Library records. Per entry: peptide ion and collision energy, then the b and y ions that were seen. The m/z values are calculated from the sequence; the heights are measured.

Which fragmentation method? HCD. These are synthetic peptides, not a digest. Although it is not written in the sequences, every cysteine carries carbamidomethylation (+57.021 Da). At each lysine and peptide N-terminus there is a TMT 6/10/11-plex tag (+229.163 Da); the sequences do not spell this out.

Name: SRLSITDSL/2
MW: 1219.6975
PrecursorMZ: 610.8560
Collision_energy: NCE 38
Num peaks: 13
132.102 5 y1
219.134 11 y2
337.213 5 b4^2
393.755 2 b5^2
444.279 5 b6^2
473.303 2 b2
501.793 100 b7^2
545.309 15 b8^2
673.419 2 b4
786.503 2 b5
887.551 1 b6
1002.578 5 b7
1089.610 1 b8

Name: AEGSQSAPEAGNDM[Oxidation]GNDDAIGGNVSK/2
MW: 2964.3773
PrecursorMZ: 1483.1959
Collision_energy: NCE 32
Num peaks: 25
301.207 12 b1
376.276 24 y1
430.250 21 b2
463.308 35 y2
487.271 4 b3
562.376 12 y3
574.303 11 b4
676.419 10 y4
702.362 29 b5
733.441 15 y5
789.394 40 b6
790.462 65 y6
860.431 100 b7
903.546 15 y7
974.583 55 y8
1053.484 9 y19^2
1086.526 25 b9
1089.610 30 y9
1157.564 18 b10
1204.637 5 y10
1214.585 5 b11
1375.702 5 y12
1443.655 21 b13
1522.737 5 y13
1808.828 2 y16

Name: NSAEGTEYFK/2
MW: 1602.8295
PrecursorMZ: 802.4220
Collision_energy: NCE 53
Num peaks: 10
344.213 100 b1
376.276 24 y1
431.245 82 b2
502.282 32 b3
523.344 11 y2
631.325 26 b4
686.407 3 y3
688.346 18 b5
789.394 6 b6
918.437 3 b7

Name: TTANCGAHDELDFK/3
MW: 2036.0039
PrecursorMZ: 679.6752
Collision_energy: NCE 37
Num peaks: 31
331.218 11 b1
376.276 42 y1
432.266 14 b2
503.303 24 b3
521.750 22 b8^2
523.344 100 y2
566.795 23 y7^2
579.264 80 b9^2
602.314 1 y8^2
617.346 33 b4
638.371 59 y3
643.785 40 b10^2
700.327 6 b11^2
710.840 3 y10^2
751.455 40 y4
757.841 22 b12^2
767.862 2 y11^2
777.376 20 b5
803.380 2 y12^2
831.375 2 b13^2
834.398 61 b6
880.498 40 y5
905.435 95 b7
995.525 53 y6
1042.494 1 b8
1132.584 11 y7
1157.521 3 b9
1203.621 3 y8
1260.642 3 y9
1286.563 2 b10
1514.674 2 b12

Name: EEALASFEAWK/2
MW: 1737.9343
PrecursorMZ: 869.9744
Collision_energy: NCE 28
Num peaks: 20
359.213 52 b1
376.276 100 y1
488.255 68 b2
559.292 64 b3
562.355 75 y2
633.392 80 y3
672.377 93 b4
743.414 87 b5
762.435 36 y4
830.446 39 b6
909.503 36 y5
977.514 15 b7
996.535 58 y6
1067.572 50 y7
1106.557 37 b8
1177.594 29 b9
1180.656 20 y8
1251.693 17 y9
1363.673 10 b10
1380.736 10 y10

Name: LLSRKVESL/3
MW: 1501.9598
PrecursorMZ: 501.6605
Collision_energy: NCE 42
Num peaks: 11
132.102 44 y1
219.134 50 y2
343.254 100 b1
350.239 24 b4^2
456.338 74 b2
480.806 6 y6^2
524.322 21 y7^2
543.370 29 b3
580.864 41 y8^2
699.471 18 b4
804.503 9 y5

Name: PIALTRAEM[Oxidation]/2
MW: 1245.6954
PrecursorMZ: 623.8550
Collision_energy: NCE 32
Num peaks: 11
166.053 34 y1
295.096 6 y2
440.307 22 b2
441.292 28 b6^2
511.344 22 b3
541.332 100 b8^2
725.476 18 b5
736.366 12 y6
807.403 24 y7
920.487 12 y8
1081.657 9 b8

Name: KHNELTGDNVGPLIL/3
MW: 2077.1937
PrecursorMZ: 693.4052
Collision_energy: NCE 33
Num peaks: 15
245.186 10 y2
419.769 1 b3^2
455.323 3 y4
484.290 5 b4^2
512.344 1 y5
540.832 6 b5^2
587.428 2 b1
591.356 7 b6^2
619.867 3 b7^2
677.380 25 b8^2
734.401 83 b9^2
783.936 27 b10^2
812.446 100 b11^2
860.973 5 b12^2
917.515 8 b13^2

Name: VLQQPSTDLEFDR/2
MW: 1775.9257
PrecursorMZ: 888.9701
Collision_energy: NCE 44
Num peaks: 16
175.119 97 y1
290.146 6 y2
329.239 100 b1
437.214 28 y3
442.323 58 b2
566.257 9 y4
570.381 50 b3
679.341 60 y5
698.440 33 b4
794.368 4 y6
895.416 2 y7
982.448 4 y8
1079.500 16 y9
1098.599 8 b8
1335.618 2 y11
1448.702 4 y12